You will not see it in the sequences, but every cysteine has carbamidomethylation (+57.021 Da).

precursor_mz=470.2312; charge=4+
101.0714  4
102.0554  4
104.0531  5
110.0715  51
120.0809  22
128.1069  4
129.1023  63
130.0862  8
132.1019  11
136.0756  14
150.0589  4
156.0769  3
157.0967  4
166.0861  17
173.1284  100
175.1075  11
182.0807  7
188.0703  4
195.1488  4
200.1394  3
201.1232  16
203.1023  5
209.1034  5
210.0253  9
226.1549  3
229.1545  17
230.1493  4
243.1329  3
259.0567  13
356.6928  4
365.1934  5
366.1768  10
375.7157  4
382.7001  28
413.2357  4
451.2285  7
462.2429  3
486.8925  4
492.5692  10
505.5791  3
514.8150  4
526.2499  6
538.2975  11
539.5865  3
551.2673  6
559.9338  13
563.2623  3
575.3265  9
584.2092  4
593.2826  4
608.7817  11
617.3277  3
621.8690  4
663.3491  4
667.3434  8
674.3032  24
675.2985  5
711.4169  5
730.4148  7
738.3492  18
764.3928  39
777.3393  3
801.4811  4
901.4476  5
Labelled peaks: 173.1284: a2, 110.0715: H immonium, 764.3928: y6, 382.7001: y6++, 674.3032: y11++, 738.3492: y12++, 201.1232: b2, 136.0756: Y immonium, 559.9338: y14+++, 175.1075: internal TT-CO, 538.2975: y4, 608.7817: y10++, 492.5692: y12+++, 667.3434: y5, 182.0807: y1, 451.2285: y7++, 551.2673: y9++, 526.2499: y13+++, 203.1023: internal TT, 104.0531: M immonium, 901.4476: y7, 230.1493: internal TK, 102.0554: E immonium, 243.1329: internal EL
Putative peptide: SLTTKMDAEHPELRSY
Assignment confidence: firm, 99%
Chemical formula: C80H128N22O28S; Theoretical neutral mass: 1876.8989 Da; Error: -1.7 ppm; Intensity explained: 58%; Bond coverage: 11 of 15; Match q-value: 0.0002; From protein: Secernin-1 (SCRN1, Q12765); Protein's organism: Homo sapiens; Precursor neutral mass: 1876.896 Da

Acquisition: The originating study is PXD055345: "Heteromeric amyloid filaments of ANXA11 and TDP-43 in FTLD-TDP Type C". Organism(s): Homo sapiens. Protein digestion was performed with chymotrypsin. MS/MS on Q Exactive Plus, fragmentation by HCD.